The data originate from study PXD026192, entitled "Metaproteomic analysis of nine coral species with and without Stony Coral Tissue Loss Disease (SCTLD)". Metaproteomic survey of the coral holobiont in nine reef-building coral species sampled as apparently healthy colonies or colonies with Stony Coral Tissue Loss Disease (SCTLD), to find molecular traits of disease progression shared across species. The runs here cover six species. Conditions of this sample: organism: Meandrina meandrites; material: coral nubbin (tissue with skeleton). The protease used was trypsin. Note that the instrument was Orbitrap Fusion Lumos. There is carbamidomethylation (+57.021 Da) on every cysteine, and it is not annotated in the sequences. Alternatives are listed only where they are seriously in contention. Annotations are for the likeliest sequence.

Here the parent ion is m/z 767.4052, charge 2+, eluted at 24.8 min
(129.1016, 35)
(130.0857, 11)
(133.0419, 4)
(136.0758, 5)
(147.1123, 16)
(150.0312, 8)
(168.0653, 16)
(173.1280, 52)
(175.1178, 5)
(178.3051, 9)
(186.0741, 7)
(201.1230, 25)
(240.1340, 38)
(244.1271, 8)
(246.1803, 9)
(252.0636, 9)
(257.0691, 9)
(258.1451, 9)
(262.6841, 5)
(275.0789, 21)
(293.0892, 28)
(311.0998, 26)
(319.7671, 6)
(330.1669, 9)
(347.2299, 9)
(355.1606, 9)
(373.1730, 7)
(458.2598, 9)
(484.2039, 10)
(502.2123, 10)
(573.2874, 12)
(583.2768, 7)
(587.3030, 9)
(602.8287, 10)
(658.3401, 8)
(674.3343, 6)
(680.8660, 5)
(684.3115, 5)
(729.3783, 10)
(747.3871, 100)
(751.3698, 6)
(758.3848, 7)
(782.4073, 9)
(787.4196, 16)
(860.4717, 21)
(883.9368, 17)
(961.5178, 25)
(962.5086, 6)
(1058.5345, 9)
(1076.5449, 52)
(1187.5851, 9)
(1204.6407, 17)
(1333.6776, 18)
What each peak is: 147.1123 [y1], 246.1803 [y2], 347.2299 [y3], 747.3871 [y7], 860.4717 [y8], 961.5178 [y9], 1076.5449 [y10], 1204.6407 [y11], 602.8287 [y11 2+], 1333.6776 [y12], 201.1230 [b2], 330.1669 [b3], 458.2598 [b4], 573.2874 [b5], 674.3343 [b6], 787.4196 [b7], 1058.5345 [b10], 1187.5851 [b11], 129.1016 [y1-H2O], 130.0857 [y1-NH3], 729.3783 [y7-H2O], 658.3401 [y12-H2O 2+], 173.1280 [a2], 240.1340 [int EK-H2O], 244.1271 [int KN[Deamidated]], 258.1451 [int EK], 355.1606 [int EKN[Deamidated]-H2O], 373.1730 [int EKN[Deamidated]], 502.2123 [int PSSET]
Candidate: TVEKN[Deamidated]TLPSSETVK, probability 0.99
Mods: deamidation on N5
Theoretical neutral mass: 1532.7934 Da
Mass error: +1.6 ppm
Intensity explained: 70%
Bond coverage: 10 of 13
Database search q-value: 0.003
Neutral mass: 1532.796 Da